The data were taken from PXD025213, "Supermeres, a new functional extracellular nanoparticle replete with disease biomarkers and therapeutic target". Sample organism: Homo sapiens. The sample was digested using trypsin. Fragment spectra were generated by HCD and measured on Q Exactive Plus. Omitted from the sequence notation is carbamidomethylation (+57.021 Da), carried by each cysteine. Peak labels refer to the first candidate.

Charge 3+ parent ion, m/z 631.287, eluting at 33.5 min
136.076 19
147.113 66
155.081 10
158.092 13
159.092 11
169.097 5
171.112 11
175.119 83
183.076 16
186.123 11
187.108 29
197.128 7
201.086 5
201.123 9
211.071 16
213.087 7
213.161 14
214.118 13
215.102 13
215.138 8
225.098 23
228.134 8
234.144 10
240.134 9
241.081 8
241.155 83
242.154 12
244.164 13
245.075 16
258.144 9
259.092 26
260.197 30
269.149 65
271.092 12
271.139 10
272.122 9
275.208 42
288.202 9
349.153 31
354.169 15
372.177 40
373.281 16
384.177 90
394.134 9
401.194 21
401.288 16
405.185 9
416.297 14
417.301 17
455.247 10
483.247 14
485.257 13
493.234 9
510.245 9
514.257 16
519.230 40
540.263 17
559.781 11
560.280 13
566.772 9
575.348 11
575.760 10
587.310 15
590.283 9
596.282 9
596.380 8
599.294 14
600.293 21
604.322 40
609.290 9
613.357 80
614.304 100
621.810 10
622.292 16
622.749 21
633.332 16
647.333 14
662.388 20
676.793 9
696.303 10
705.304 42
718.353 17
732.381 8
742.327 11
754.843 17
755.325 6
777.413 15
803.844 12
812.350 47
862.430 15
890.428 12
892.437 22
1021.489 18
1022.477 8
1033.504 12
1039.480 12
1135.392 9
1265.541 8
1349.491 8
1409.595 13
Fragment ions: 147.113 y1, 275.208 y2, 575.348 y5, 662.388 y6, 777.413 y7, 892.437 y8, 1021.489 y9, 575.760 y10++, 1265.541 y11, 676.793 y12++, 1409.595 y13, 705.304 y13++, 754.843 y14++, 812.350 y15++, 269.149 b2, 384.177 b3, 483.247 b4, 540.263 b5, 742.327 b7, 187.108 y3-NH3++, 696.303 y13-H2O++, 803.844 y15-NH3++, 609.290 b6-H2O, 241.155 a2, 455.247 a4, 272.122 DVG internal
Match: [Delta:H(2)C(2)]-IEDVGSDEEDDSGKDKK - likely
Neutral mass: 1890.839 Da